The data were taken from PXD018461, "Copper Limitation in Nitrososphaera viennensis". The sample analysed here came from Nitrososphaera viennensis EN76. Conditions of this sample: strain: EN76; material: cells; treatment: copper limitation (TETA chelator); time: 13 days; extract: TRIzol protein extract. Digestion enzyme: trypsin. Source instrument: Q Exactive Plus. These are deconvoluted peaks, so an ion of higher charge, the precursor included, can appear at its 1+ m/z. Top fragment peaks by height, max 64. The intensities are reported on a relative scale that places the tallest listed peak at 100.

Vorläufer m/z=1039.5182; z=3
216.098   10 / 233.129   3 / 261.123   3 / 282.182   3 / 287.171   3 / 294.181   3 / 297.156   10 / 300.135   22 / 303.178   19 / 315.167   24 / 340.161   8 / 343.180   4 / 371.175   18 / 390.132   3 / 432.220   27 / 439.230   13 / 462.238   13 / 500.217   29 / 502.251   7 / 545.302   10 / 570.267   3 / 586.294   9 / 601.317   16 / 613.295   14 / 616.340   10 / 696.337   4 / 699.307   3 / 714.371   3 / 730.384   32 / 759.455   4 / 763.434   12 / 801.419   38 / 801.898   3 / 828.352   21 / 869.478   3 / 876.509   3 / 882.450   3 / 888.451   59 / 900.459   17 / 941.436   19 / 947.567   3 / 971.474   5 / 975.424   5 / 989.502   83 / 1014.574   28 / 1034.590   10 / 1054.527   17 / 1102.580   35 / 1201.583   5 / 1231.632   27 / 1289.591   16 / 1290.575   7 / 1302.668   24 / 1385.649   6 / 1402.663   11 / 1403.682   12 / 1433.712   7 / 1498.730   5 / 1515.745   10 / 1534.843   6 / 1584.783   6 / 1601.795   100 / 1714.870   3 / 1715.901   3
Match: NTVFPQNVMEEIIPAMAELTSANAIEQR - 99%
Modifications: none
Molecular formula: C134H218N36O45S2
Calculated mass: 3115.5318 Da
Matched intensity: 76%
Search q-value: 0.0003
Protein's organism: Nitrososphaera viennensis
Measured neutral mass: 3115.533 Da
Peak labels:
* 216.098 = b2
* 282.182 = internal-IPA
* 287.171 = a3
* 297.156 = b3-18
* 300.135 = internal-PAM
* 303.178 = y2
* 315.167 = b3
* 340.161 = internal-PQN
* 371.175 = internal-PAMA
* 390.132 = internal-MEE
* 432.220 = y3
* 439.230 = internal-PQNV
* 462.238 = b4
* 500.217 = internal-PAMAE
* 545.302 = y4
* 570.267 = internal-PQNVM
* 616.340 = y5
* 730.384 = y6
* 801.419 = y7
* 882.450 = b8-18
* 888.451 = y8
* 900.459 = b8
* 971.474 = y9-18
* 989.502 = y9
* 1102.580 = y10
* 1231.632 = y11
* 1289.591 = b11
* 1302.668 = y12
* 1385.649 = b12-17
* 1402.663 = b12
* 1433.712 = y13
* 1498.730 = b13-17
* 1515.745 = b13
* 1584.783 = y15-17
* 1601.795 = y15
* 1714.870 = y16